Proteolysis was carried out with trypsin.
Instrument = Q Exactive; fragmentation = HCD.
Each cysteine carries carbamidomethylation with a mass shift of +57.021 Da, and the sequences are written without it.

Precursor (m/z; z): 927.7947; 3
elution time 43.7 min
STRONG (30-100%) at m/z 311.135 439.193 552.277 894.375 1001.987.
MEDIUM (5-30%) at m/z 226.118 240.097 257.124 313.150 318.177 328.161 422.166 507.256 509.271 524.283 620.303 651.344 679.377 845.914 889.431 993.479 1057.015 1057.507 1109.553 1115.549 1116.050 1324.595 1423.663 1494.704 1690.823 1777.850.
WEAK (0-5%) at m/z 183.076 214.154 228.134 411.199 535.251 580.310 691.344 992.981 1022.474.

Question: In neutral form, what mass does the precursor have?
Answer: The neutral mass is 2780.362 Da, from (m/z − 1.00728) × 3.

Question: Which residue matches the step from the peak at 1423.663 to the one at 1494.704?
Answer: The observed gap, 71.041, agrees with the residue mass of alanine (A), 71.037.

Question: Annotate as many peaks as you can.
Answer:
  318.177 y3+ +NGK
  894.375 y8+
  1022.474 y9+ +K
  1324.595 y12+ +SQS
  1423.663 y13+ +V
  1494.704 y14+ +A
  1690.823 y16+ +PV
  845.914 y16++
  1777.850 y17+ +S
  889.431 y17++
  1001.987 y19++ +PQ
  1115.549 y21++ +VQ
  183.076 b2+ +[Gln->pyro-Glu]-QA
  311.135 b3+ +Q
  439.193 b4+ +Q
  552.277 b5+ +I
  651.344 b6+ +V
  992.981 y19-H2O++
  993.479 y19-NH3++
  1057.015 y20-H2O++
  1057.507 y20-NH3++
  422.166 b4-NH3+
  535.251 b5-NH3+
  411.199 a4+
  524.283 a5+
  226.118 internal QP
  228.134 internal VQ
  257.124 internal QQ
  313.150 internal PQS
  328.161 internal AQQ
  509.271 internal PQSPV
  580.310 internal PQSPVA
  1116.050 y21++ isotope

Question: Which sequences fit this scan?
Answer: [Gln->pyro-Glu]-QAQQIVQPQSPVAVSQSKPGCFDNGK
Reliability: firm, 99%

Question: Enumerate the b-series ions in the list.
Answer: b2, b3, b4, b5 and b6.

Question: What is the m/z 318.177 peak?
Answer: Peak at m/z 318.177, assigned y3+: the last 3 residues (NGK), charge 1+.

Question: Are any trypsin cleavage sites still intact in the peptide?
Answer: None present.

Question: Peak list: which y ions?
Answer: y3, y8, y9, y12, y13, y14, y16, y17, y19 and y21.